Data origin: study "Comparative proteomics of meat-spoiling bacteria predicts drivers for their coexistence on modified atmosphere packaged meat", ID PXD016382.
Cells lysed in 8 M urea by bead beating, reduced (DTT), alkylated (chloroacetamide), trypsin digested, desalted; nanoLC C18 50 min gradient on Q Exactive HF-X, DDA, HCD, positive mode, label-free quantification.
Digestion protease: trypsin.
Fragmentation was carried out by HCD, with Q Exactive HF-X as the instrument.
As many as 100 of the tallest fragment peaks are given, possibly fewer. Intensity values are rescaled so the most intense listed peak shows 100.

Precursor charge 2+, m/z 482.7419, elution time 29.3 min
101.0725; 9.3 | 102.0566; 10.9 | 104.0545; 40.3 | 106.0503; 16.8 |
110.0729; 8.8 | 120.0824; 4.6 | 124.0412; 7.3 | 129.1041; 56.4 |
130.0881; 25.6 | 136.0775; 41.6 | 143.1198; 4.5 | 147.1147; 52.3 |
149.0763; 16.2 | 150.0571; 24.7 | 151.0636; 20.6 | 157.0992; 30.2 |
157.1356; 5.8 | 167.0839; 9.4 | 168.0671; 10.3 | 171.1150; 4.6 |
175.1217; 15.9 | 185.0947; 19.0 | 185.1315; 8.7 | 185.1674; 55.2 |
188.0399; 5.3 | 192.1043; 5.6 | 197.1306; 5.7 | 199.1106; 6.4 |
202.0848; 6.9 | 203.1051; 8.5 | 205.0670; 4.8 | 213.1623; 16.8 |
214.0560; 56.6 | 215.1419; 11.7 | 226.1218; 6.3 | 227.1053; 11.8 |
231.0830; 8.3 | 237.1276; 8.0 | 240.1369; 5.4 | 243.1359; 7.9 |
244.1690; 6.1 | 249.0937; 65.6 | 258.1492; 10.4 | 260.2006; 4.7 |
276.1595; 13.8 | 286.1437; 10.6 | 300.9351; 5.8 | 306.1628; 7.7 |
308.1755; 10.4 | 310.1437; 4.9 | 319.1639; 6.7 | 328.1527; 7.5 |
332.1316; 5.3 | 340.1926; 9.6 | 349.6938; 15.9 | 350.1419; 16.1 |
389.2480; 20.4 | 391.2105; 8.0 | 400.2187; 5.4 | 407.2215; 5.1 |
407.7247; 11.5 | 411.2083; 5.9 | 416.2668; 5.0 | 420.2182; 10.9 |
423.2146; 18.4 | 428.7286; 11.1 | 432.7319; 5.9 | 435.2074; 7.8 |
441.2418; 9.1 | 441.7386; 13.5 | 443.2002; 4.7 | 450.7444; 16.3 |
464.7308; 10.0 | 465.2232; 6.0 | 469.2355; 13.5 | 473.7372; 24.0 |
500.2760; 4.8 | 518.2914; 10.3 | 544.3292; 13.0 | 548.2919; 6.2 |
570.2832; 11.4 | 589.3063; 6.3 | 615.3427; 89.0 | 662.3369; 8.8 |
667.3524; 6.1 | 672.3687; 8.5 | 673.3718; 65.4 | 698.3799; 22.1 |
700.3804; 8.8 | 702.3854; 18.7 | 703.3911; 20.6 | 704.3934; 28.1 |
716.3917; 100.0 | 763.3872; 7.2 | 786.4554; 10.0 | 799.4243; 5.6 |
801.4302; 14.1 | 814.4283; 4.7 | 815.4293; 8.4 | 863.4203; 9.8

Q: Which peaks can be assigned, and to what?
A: 102.06 = imm E, 104.05 = imm M, 129.10 = y1-H2O, 130.09 = y1-NH3, 147.11 = y1, 185.09 = b2-CH4SO, 231.08 = b2-H2O, 249.09 = b2, 258.15 = y2-H2O, 276.16 = y2, 286.14 = b3-CH4SO, 308.18 = y5 2+, 310.14 = internal-TPE-H2O, 328.15 = internal-TPE, 332.13 = b3-H2O, 340.19 = internal-PEL, 349.69 = y6-H2O 2+, 350.14 = b3, 389.25 = y3, 423.21 = y7-H2O 2+, 441.24 = internal-TPEL, 450.74 = prec-CH4SO 2+, 469.24 = internal-PELE, 473.74 = prec-H2O 2+, 500.28 = y4-H2O, 518.29 = y4, 615.34 = y5, 698.38 = y6-H2O, 716.39 = y6

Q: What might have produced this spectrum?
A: {"TM[Oxidation]TPELEK": "99%"}